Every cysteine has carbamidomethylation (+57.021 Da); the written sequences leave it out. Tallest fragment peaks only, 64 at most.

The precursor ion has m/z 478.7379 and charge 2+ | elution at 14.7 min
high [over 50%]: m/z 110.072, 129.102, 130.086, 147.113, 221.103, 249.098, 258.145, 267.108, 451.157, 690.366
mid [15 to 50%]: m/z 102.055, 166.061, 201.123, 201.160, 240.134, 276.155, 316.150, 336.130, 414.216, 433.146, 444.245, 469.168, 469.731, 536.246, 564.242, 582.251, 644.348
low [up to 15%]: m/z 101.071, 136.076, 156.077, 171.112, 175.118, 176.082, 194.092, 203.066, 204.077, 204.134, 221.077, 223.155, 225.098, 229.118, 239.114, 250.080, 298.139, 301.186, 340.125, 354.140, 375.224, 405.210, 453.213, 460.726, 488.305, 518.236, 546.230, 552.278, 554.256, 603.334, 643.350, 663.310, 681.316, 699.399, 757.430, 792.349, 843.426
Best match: EHSDLVEK
Assignment confidence: secure
Modifications: none
Theoretical neutral mass: 955.4611 Da
Precursor error: +0.2 ppm
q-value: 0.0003
Observed mass: 955.461 Da
Order taken from the database: none
Peaks accounted for: 102.055: a1; 110.072: imm. H; 129.102: y1-H2O; 130.086: y1-NH3; 147.113: y1; 201.123: DL-CO internal; 203.066: SD internal; 225.098: HS internal; 229.118: DL internal; 239.114: a2; 249.098: b2-H2O; 258.145: y2-H2O; 267.108: b2; 276.155: y2; 298.139: SDL-H2O internal; 316.150: SDL internal; 336.130: b3-H2O; 340.125: HSD internal; 354.140: b3; 375.224: y3; 405.210: y7-H2O++; 414.216: y7++; 451.157: b4-H2O; 469.168: b4; 469.731: p-H2O++; 488.305: y4; 554.256: a5; 564.242: b5-H2O; 582.251: b5; 603.334: y5; 663.310: b6-H2O; 681.316: b6; 690.366: y6; 792.349: b7-H2O

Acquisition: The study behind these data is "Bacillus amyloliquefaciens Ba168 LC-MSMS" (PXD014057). Sample: Bacillus amyloliquefaciens. Conditions of this sample: strain: Ba168 (CGMCC 6462); material: culture supernatant proteins; medium: inorganic nitrogen medium (glucose, ammonium sulfate); time: 72 h; extract: ammonium sulfate precipitate, tryptic digest. Cleavage enzyme: trypsin. Mass spectrometer used: Q Exactive.